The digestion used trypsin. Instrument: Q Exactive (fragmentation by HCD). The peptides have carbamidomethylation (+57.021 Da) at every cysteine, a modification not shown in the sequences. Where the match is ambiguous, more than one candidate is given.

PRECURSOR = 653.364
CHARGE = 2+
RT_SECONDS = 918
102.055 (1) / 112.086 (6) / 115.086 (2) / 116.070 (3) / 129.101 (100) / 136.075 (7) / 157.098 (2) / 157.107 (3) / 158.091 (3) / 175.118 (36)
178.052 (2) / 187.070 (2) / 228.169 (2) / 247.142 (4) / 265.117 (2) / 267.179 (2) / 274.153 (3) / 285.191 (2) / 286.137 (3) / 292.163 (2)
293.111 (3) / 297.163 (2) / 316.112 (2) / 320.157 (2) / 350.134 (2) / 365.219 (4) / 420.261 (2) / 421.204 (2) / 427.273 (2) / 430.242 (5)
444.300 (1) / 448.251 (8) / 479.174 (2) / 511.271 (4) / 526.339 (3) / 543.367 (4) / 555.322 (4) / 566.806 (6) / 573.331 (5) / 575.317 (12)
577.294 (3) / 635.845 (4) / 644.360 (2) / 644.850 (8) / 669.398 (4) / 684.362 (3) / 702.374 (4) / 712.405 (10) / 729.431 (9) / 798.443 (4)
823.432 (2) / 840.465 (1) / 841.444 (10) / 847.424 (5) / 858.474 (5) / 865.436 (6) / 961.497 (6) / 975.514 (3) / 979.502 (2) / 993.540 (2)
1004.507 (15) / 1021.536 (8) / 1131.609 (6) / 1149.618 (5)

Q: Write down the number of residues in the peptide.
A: Length: 11 residues.

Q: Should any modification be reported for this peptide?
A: No modification to report.

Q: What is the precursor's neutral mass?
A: It comes to 1304.713 Da, via (m/z − 1.00728) × 2.

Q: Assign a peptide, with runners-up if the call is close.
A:
1. GVKYEGEVIRR: 0.99

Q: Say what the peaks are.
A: 129.101 [a2] | 175.118 [y1] | 1004.507 [y8-NH3] | 575.317 [y9++] | 841.444 [y7-NH3] | 712.405 [y6-NH3] | 729.431 [y6] | 448.251 [b4] | 644.850 [parent-NH3++] | 1021.536 [y8] | 136.075 [Y immonium] | 1131.609 [b10] | 566.806 [y9-NH3++] | 112.086 [R-NH3 immonium] | 1149.618 [y9] | 430.242 [b4-H2O] | 858.474 [y7] | 511.271 [y8++] | 543.367 [y4] | 365.219 [y6++] | 577.294 [b5] | 286.137 [int GEV] | 293.111 [int YE] | 158.091 [y1-NH3] | 975.514 [b9] | 157.107 [y1-H2O] | 526.339 [y4-NH3] | 292.163 [int KY] | 265.117 [int YE-CO] | 187.070 [int EG] | 157.098 [b2] | 267.179 [b3-H2O] | 644.360 [parent-H2O++] | 285.191 [b3] | 350.134 [int YEG] | 427.273 [y3-NH3] | 316.112 [int EGE] | 228.169 [int VK] | 420.261 [a4] | 421.204 [int KYE] | 479.174 [int YEGE] | 102.055 [E immonium] | 840.465 [y7-H2O] | 444.300 [y3]

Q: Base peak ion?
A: The m/z 129.101 peak is a2, meaning the first 2 residues (GV), charge 1+, minus CO.

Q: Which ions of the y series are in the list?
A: y1, y3, y4, y6, y7, y8 and y9.

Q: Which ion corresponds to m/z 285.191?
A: m/z 285.191 is assigned as b3, that is, the first 3 residues (GVK), charge 1+.